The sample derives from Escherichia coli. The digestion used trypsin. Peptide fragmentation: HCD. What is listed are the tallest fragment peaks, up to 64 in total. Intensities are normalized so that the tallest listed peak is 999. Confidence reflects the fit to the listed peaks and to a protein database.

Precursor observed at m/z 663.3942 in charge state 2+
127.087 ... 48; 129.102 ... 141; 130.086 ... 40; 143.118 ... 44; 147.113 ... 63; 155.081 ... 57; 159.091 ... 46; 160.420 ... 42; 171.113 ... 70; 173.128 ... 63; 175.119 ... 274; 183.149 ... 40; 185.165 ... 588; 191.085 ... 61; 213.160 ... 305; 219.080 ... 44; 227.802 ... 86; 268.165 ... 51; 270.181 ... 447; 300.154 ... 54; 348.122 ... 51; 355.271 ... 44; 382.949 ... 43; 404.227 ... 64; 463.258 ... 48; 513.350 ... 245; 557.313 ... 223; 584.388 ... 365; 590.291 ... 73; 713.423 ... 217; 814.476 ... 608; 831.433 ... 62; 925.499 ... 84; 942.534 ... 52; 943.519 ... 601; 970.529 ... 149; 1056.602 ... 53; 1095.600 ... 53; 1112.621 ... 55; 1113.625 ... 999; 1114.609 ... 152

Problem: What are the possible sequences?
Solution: IVGLQ(deam)TEAPLKR - high, 99%

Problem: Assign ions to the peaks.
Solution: {"175.119": "y1", "513.350": "y4", "584.388": "y5", "713.423": "y6", "814.476": "y7", "943.519": "y8", "1056.602": "y9", "1113.625": "y10", "557.313": "y10^2", "213.160": "b2", "270.181": "b3", "925.499": "y8-H2O", "463.258": "y8-H2O^2", "185.165": "a2", "143.118": "GL-CO internal", "171.113": "GL internal", "300.154": "GLQ(deam) internal"}